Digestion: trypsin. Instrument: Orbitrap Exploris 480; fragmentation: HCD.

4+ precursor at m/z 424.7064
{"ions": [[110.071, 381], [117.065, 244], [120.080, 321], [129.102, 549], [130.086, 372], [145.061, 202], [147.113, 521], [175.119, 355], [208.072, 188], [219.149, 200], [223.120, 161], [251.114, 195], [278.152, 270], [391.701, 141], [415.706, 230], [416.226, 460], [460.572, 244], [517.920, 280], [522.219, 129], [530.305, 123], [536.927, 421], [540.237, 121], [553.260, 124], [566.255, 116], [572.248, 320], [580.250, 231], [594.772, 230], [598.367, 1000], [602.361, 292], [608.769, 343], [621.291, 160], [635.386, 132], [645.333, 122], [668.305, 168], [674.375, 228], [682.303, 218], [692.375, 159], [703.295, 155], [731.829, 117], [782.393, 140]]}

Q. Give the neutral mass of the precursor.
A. 1694.796 Da, where the mass equals 4 times (m/z − 1.00728).

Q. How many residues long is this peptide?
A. Its length is 15 residues.

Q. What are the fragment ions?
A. [(147.113, "y1"), (530.305, "y4"), (645.333, "y5"), (782.393, "y6"), (391.701, "y6^2"), (460.572, "y11^3"), (517.920, "y13^3"), (536.927, "y14^3"), (145.061, "b2"), (129.102, "y1-H2O"), (130.086, "y1-NH3"), (117.065, "a2"), (580.250, "int PMVHD"), (110.071, "immonium H"), (120.080, "immonium F")]

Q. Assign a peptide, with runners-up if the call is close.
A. SGGDNRPMVHDHFVK
Chance of being right: 99%